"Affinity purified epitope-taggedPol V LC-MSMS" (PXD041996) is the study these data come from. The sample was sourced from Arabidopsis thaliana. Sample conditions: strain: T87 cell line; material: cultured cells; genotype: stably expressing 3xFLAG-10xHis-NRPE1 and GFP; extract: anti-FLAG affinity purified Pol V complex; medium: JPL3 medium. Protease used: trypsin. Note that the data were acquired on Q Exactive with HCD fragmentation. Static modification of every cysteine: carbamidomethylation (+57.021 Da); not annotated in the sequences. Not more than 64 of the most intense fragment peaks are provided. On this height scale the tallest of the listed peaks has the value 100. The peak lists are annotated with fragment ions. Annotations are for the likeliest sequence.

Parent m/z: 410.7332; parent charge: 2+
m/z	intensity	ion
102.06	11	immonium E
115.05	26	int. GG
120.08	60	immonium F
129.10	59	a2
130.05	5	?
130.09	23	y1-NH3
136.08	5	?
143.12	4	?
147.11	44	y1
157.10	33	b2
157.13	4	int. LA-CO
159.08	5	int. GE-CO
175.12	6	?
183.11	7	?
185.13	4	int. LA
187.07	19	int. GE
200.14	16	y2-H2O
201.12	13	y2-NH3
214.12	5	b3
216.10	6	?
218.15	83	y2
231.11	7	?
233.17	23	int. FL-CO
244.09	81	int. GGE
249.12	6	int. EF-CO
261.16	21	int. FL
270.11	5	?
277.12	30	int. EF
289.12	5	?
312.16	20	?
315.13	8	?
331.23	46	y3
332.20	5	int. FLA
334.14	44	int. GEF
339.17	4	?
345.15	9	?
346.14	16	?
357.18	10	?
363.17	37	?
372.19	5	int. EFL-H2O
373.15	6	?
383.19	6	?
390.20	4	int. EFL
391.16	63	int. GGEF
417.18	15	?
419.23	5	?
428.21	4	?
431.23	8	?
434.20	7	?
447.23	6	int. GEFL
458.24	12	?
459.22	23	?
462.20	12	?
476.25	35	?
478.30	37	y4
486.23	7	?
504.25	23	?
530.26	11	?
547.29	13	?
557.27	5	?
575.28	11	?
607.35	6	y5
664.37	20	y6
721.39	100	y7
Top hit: VGGEFLAK 0.99
Modified residues: none
Calculated monoisotopic mass: 819.4491 Da
Precursor mass error: +3.4 ppm
Share of listed intensity explained: 72%
Bond coverage: 7 of 7
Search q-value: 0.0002
Neutral mass: 819.452 Da
Order not fixed by the main ion series: none